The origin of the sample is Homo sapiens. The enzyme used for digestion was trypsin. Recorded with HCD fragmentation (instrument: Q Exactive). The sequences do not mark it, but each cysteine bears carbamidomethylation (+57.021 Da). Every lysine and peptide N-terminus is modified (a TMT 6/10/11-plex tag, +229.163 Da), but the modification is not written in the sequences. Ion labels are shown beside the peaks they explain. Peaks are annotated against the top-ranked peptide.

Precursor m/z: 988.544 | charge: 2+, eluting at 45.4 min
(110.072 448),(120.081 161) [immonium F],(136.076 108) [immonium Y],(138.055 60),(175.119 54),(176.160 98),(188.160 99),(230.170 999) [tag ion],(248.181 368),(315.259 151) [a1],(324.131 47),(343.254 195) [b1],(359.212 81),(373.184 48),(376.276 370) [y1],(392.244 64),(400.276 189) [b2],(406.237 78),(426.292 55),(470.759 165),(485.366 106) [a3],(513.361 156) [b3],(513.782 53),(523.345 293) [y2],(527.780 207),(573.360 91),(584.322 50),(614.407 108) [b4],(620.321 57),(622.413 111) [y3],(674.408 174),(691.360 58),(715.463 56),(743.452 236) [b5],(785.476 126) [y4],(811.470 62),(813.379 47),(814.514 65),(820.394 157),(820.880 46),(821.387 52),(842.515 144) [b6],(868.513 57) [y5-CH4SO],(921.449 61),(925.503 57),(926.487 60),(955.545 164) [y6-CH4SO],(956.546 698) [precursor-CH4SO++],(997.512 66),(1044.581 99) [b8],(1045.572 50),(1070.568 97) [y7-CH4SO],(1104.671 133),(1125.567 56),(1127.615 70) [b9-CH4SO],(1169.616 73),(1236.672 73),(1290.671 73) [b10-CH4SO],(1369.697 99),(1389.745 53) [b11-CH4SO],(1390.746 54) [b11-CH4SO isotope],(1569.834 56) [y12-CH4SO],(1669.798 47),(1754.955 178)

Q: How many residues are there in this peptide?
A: It has 13 residues.

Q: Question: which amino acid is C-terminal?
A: Lysine, symbol K.

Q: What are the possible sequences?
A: LGLTEVDSM(+15.99)YVFK, very strong

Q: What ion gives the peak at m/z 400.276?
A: Peak m/z 400.276 -> b2: the first 2 residues (LG), charge 1+.

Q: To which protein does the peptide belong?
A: Calsequestrin-1 (CASQ1, P31415), residues 121 to 133.